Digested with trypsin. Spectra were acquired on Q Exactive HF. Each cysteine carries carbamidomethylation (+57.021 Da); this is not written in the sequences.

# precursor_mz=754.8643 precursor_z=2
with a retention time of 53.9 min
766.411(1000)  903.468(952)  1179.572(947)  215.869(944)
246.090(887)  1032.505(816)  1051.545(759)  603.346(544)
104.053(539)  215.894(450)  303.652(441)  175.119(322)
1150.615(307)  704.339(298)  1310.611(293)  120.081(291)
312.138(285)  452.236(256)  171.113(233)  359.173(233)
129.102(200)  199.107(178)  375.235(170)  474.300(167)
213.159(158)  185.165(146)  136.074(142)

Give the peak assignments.
175.119 -> y(1) +R, 375.235 -> y(3) +IS, 474.300 -> y(4) +V, 603.346 -> y(5) +E, 766.411 -> y(6) +Y, 903.468 -> y(7) +H, 452.236 -> y(7) 2+, 1032.505 -> y(8) +E, 1179.572 -> y(9) +F, 1310.611 -> y(10) +M, 704.339 -> y(11) 2+ +P, 199.107 -> b(2) +TP, 312.138 -> b(3)-H2O, 171.113 -> a(2), 185.165 -> VI-CO internal, 213.159 -> VI internal, 104.053 -> Imm-M, 120.081 -> Imm-F, 136.074 -> Imm-Y

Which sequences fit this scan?
TPMFEHYEVISR
Probability correct: 99%